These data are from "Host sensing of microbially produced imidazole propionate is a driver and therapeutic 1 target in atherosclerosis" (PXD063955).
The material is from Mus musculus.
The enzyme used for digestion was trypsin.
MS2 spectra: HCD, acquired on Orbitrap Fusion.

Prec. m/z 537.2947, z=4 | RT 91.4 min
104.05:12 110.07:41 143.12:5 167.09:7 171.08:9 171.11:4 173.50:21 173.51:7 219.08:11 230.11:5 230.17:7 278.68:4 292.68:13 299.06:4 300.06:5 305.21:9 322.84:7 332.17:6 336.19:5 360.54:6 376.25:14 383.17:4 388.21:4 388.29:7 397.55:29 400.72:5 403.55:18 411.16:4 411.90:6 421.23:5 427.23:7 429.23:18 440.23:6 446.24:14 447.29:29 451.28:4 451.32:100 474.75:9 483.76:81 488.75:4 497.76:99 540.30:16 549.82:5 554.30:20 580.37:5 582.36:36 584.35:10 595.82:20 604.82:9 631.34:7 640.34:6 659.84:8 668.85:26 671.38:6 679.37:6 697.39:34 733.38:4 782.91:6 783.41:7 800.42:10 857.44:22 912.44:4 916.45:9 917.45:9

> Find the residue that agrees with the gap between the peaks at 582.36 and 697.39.
A residue mass of 115.03, that of aspartate (D), matches the observed gap of 115.03.

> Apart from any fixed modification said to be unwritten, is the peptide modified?
Yes, namely a TMTpro tag on the N-terminus and a TMTpro tag on K15.

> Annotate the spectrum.
y1 (451.32); y2 (582.36); y3 (697.39); b1 (376.25); b2 (447.29); b3 (584.35); b3^2+ (292.68); b4 (671.38); b4^2+ (336.19); b5 (800.42); b5^2+ (400.72); b6 (857.44); b6^2+ (429.23); b7^2+ (497.76); b7^3+ (332.17); b8^2+ (554.30); b9^2+ (604.82); b9^3+ (403.55); b10^2+ (640.34); b10^3+ (427.23); b11^2+ (668.85); b11^3+ (446.24); b13^2+ (782.91); y3-H2O (679.37); b7-H2O^2+ (488.75); b9-H2O^2+ (595.82); b10-H2O^2+ (631.34); b11-H2O^2+ (659.84); GL-CO internal (143.12); GL internal (171.11); TAG internal (230.11); HSEG internal (411.16); immonium M (104.05); immonium H (110.07); whole tag (305.21); b13^2+ isotope (783.41)

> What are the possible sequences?
(+304.21)-AAHSEGHITAGLDMK(+304.21) 0.99

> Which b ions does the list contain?
b1, b2, b3, b4, b5, b6, b7, b8, b9, b10, b11 and b13.

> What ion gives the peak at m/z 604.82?
m/z 604.82 is b9^2+: the first 9 residues (AAHSEGHIT), charge 2+.

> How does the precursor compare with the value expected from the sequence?
Error 0.0 ppm vs. calculated m/z 537.2947.

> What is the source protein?
T-complex protein 1 subunit beta (Cct2, P80314), residues 467 to 481.